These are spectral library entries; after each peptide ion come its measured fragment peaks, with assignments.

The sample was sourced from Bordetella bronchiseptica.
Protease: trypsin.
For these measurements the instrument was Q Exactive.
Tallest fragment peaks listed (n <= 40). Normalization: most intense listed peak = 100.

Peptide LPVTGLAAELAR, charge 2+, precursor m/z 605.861
101.071 / 7.0
102.055 / 9.0 E immonium
104.370 / 7.0
120.081 / 58.2
129.102 / 17.2
130.065 / 8.0
130.086 / 8.9
136.076 / 11.1
147.113 / 16.6
158.092 / 7.3 y(1)-NH3
159.091 / 8.5
169.133 / 73.8 int. PV-CO
175.119 / 24.1 y(1)
183.149 / 45.8 a(2)
185.165 / 10.9
191.118 / 29.7
197.128 / 38.6 int. PV
201.123 / 8.5 int. VT
211.144 / 57.5 b(2)
219.112 / 11.4
262.152 / 10.9
278.154 / 7.4
280.164 / 7.0 int. PVT-H2O
298.177 / 17.1 int. PVT
355.196 / 7.6 int. PVTG
359.240 / 10.4 y(3)
391.191 / 7.6
559.319 / 13.5 y(5)
563.244 / 21.4
577.317 / 7.9
630.357 / 32.9 y(6)
676.309 / 19.0
685.361 / 16.4
743.439 / 9.5 y(7)
775.395 / 7.0
800.462 / 51.5 y(8)
901.510 / 100.0 y(9)
927.493 / 20.7
1000.576 / 37.8 y(10)
1097.629 / 9.4 y(11)
Confidence: very high, 99%

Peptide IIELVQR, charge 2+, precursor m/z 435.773
101.071 / 10.7 Q immonium
104.470 / 22.6
104.477 / 14.2
110.072 / 53.7
112.087 / 10.4 R-NH3 immonium
119.049 / 11.4
120.081 / 93.6
129.102 / 17.1
130.066 / 21.3
130.086 / 10.2
136.076 / 100.0
143.118 / 12.2
147.113 / 16.0
157.134 / 10.5
158.093 / 17.3 y(1)-NH3
159.091 / 20.6
166.061 / 26.3
170.060 / 21.8
175.119 / 82.6 y(1)
185.165 / 17.3
187.145 / 10.6
199.108 / 10.9
199.180 / 85.7 a(2)
201.123 / 12.8
204.135 / 17.7
209.103 / 13.1
215.138 / 14.6
227.101 / 10.9
227.175 / 17.8 b(2)
243.134 / 12.8
269.125 / 9.8
286.153 / 13.6 y(2)-NH3
402.247 / 12.1 y(3)
417.885 / 17.7
515.329 / 30.7 y(4)
543.328 / 10.1
635.384 / 9.8
644.373 / 65.8 y(5)
706.428 / 11.5
757.455 / 21.8 y(6)
Confidence: very high, 99%